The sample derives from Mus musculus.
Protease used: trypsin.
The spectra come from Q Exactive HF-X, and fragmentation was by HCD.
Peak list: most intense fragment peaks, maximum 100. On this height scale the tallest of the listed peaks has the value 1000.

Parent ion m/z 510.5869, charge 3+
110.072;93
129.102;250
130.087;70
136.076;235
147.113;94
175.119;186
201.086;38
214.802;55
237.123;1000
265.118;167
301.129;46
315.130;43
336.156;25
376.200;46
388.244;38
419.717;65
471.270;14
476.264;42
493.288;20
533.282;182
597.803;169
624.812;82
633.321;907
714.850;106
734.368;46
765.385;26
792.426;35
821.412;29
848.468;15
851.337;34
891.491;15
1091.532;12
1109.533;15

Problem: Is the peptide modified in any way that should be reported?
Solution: No reportable modification.

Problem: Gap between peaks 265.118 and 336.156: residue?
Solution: The spacing of 71.038 matches alanine (A), whose residue mass is 71.037.

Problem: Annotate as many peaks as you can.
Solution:
175.12: y1
388.24: y3
376.20: y6++
419.72: y7++
476.26: y8++
533.28: y9++
597.80: y10++
633.32: y11++
714.85: y12++
265.12: b2
336.16: b3
734.37: y6-NH3
624.81: y11-NH3++
237.12: a2
201.09: internal-AE
315.13: internal-AEN
110.07: Imm-H
136.08: Imm-Y

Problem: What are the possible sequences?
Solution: TYAENLSPHEGRR
Confidence: confident
Next best: none